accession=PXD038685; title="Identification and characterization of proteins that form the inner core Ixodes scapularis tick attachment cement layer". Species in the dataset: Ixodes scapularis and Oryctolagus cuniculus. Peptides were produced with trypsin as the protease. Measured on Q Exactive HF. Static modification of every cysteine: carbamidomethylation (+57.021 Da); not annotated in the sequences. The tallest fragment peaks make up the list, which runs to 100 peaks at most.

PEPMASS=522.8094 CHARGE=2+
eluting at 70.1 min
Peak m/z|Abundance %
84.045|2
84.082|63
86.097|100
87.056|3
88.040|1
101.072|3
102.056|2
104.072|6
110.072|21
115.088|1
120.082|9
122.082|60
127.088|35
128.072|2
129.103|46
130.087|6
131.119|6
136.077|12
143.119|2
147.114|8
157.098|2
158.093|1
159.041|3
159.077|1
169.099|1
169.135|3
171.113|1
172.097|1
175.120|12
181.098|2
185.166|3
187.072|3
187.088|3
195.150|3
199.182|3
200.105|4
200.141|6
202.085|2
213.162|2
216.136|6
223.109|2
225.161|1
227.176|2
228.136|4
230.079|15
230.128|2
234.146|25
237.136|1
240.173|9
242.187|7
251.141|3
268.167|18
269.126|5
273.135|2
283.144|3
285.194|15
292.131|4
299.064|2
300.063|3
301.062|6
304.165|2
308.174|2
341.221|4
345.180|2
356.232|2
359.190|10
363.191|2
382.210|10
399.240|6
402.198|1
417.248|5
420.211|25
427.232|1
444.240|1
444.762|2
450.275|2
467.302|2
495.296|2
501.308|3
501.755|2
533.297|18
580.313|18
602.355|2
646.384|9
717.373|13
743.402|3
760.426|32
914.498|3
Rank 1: LK[+43.0058]NLLGESK
ID confidence: fair
Other candidates: [+43.0058]-LKNLLGESK [speculative]
Measured neutral mass: 1043.604 Da
Annotation, taking the likeliest candidate:
84.05 immonium E-H2O
84.08 immonium K-NH3
86.10 immonium L/I
87.06 immonium N
102.06 immonium E
129.10 y1-H2O
130.09 y1-NH3
147.11 y1
216.14 y2-H2O
234.15 y2
268.17 b2-NH3
285.19 b2
341.22 internal NLL
345.18 y3-H2O
363.19 y3
382.21 b3-NH3
399.24 b3
402.20 y4-H2O
420.21 y4
495.30 b4-NH3
533.30 y5
646.38 y6
743.40 y7-NH3
760.43 y7
914.50 y8-NH3